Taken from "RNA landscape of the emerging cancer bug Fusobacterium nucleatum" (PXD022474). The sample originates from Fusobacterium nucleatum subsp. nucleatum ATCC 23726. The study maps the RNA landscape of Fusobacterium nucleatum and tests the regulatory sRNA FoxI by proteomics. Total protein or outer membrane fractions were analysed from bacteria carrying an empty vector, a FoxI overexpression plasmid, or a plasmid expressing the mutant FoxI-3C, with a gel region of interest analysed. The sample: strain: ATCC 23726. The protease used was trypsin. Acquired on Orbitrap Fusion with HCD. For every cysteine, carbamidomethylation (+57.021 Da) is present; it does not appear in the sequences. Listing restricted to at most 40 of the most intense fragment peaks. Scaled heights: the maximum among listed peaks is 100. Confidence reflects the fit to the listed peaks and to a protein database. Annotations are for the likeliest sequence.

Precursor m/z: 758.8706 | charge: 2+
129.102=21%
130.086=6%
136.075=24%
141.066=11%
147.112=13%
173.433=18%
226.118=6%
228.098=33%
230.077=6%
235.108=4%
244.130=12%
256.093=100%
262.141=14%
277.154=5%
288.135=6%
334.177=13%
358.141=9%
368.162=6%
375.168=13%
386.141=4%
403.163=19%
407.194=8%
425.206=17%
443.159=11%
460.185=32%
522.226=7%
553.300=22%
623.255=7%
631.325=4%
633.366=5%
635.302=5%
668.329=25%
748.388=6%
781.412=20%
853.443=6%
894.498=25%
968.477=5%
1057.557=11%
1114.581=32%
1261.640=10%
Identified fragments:
m/z 129.102: y1-H2O
m/z 130.086: y1-NH3
m/z 136.075: imm. Y
m/z 141.066: b1
m/z 147.112: y1
m/z 228.098: a2
m/z 244.130: y2-H2O
m/z 256.093: b2
m/z 262.141: y2
m/z 277.154: internal YL
m/z 334.177: internal GYL
m/z 368.162: internal FGY
m/z 375.168: a3
m/z 386.141: b3-NH3
m/z 403.163: b3
m/z 407.194: y3-H2O
m/z 425.206: y3
m/z 443.159: b4-NH3
m/z 460.185: b4
m/z 553.300: y4
m/z 623.255: b5
m/z 631.325: y10 2+
m/z 668.329: y5
m/z 781.412: y6
m/z 894.498: y7
m/z 1057.557: y8
m/z 1114.581: y9
m/z 1261.640: y10
Peptide call: (+26.02)-NDFGYLIDKYDK
Chance of being right: 0.45
Lower-ranked matches: (+26.02)-NDFGYIIDKYDK (0.45)
The I/L forms fit the peaks equally well.